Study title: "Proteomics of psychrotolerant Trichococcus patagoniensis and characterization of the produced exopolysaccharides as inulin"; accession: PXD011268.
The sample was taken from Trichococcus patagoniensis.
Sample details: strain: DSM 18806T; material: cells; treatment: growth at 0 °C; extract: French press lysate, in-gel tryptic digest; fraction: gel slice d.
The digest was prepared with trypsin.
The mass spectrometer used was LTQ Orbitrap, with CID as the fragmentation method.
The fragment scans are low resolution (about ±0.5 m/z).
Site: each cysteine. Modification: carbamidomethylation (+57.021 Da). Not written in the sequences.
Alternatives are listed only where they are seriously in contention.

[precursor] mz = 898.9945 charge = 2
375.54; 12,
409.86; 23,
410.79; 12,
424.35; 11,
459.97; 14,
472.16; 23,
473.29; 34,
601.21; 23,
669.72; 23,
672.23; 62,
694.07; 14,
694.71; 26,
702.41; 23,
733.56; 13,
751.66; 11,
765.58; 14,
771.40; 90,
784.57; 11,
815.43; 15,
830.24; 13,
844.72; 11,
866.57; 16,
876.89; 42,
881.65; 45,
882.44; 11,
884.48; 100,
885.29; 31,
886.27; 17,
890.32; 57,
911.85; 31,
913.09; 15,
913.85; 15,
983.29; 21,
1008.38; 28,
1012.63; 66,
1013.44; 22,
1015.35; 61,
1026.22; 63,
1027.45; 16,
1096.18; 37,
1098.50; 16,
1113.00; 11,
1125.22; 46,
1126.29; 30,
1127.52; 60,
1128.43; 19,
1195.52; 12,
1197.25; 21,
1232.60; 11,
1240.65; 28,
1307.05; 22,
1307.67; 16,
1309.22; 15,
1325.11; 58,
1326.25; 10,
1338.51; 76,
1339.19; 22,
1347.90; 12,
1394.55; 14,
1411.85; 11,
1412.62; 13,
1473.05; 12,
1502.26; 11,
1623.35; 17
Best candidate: MYDFLDKLVTVSLPR
Assignment confidence: 0.99
Modified residues: none
Calculated mass: 1795.9542 Da
Precursor error: +11.2 ppm
Bonds covered: 9 of 14
Source protein: Large ribosomal subunit protein uL5 (rplE, A0A2T5IP92)
Protein positions: 96-110
Taxon: Trichococcus patagoniensis
Measured neutral mass: 1795.974 Da
Matched peaks: b3 at 409.86, y4 at 472.16, y6 at 672.23, y7 at 771.40, y8 at 884.48, y8 M+1 at 885.29, p-H2O^2+ at 890.32, b8-H2O at 1008.38, y9 at 1012.63, y9 M+1 at 1013.44, b8 at 1026.22, b9 at 1125.22, b9 M+1 at 1126.29, y10 at 1127.52, y10 M+1 at 1128.43, y11 at 1240.65, b11-H2O at 1307.67, b12-H2O at 1394.55, b12 at 1412.62